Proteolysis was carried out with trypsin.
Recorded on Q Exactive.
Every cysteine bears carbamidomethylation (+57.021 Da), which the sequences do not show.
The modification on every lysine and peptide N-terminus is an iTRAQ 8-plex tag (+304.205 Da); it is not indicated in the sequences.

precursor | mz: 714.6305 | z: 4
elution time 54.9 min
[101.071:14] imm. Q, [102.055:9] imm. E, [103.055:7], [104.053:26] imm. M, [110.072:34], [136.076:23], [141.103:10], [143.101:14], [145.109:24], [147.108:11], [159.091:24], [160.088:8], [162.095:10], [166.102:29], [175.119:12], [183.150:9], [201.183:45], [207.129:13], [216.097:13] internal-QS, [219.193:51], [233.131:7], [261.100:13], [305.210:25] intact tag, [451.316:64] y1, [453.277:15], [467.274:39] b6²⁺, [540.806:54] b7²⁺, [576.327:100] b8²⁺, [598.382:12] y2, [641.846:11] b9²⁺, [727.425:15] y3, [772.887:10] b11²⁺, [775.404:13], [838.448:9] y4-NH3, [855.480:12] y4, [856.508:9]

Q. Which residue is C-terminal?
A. K = lysine.

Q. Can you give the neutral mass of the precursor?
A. 2854.493 Da = 4 × (m/z − 1.00728).

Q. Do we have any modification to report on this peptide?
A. Modifications to report: none.

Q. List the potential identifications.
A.
1) RATSNVFAMFDQSQIQEFK	99%